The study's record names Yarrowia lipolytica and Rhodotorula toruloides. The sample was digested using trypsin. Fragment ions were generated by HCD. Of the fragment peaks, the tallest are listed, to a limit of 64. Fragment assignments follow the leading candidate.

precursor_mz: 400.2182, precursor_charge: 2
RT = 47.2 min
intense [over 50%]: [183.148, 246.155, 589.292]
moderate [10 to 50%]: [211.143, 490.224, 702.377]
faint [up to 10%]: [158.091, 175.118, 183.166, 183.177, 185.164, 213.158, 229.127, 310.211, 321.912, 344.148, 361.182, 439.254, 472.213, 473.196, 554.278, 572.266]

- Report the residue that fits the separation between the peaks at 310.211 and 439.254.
  The interval measures 129.043 and matches glutamate (E), residue mass 129.043.

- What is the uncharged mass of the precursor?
  Using (m/z − 1.00728) × 2, the mass is 798.422 Da.

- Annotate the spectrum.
  y1 +R = 175.118, y2 +A = 246.155, y3 +D = 361.182, y4 +E = 490.224, y5 +V = 589.292, y6 +I = 702.377, b2 +PI = 211.143, b3 +V = 310.211, b4 +E = 439.254, b5 +D = 554.278, y1-17 = 158.091, y2-17 = 229.127, y4-18 = 472.213, y4-17 = 473.196, y5-17 = 572.266, a2 = 183.148, int(IV-28) = 185.164, int(IV) = 213.158

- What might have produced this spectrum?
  {"PIVEDAR": "99%"}

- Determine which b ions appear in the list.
  b2, b3, b4 and b5.

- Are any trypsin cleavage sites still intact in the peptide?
  Missed sites: 0.

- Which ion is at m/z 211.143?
  m/z 211.143 corresponds to b2, i.e. the first 2 residues (PI), charge 1+.